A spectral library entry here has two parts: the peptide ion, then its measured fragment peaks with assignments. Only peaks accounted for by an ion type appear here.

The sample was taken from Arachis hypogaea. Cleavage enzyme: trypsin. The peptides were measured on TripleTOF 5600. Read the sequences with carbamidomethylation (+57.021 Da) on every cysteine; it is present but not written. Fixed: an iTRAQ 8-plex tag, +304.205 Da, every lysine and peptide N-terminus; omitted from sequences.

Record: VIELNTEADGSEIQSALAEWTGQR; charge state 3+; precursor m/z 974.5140
175.120 43 y1
305.213 40 tag ion
404.278 96 b1
461.253 28 y4
517.368 61 b2
646.396 100 b3
647.315 61 y5
759.504 30 b4
776.365 27 y6
847.408 44 y7
873.539 49 b5
960.487 36 y8
1103.631 27 b7
1118.551 44 y10
1246.619 31 y11
Chance of being right: 0.99

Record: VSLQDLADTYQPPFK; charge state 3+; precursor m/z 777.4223
136.076 39 imm Y
201.122 8 internal SL
376.280 7 a1
404.277 49 b1
451.311 23 y1
473.296 9 b2-H2O
491.309 17 b2
598.393 10 y2
604.390 11 b3
695.439 40 y3
732.451 18 b4
792.488 100 y4
847.474 65 b5
903.512 9 y5-NH3
960.554 16 b6
1031.585 8 b7
1146.629 16 b8
1229.684 7 b9-H2O
Chance of being right: 0.99

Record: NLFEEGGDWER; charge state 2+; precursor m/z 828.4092
175.119 63 y1
287.138 24 y2-NH3
419.254 100 b1
719.306 66 y6
937.495 32 b5
1124.471 46 y9
1237.533 63 y10
1352.618 61 b9
Chance of being right: 0.99

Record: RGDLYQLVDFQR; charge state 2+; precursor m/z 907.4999
175.119 34 y1
450.246 100 y3
633.358 46 b3
898.971 30 precursor-NH3^2+
1037.568 18 b6
1181.618 24 y9
1249.722 15 b8
1353.693 26 y11
1364.757 76 b9
Chance of being right: 0.99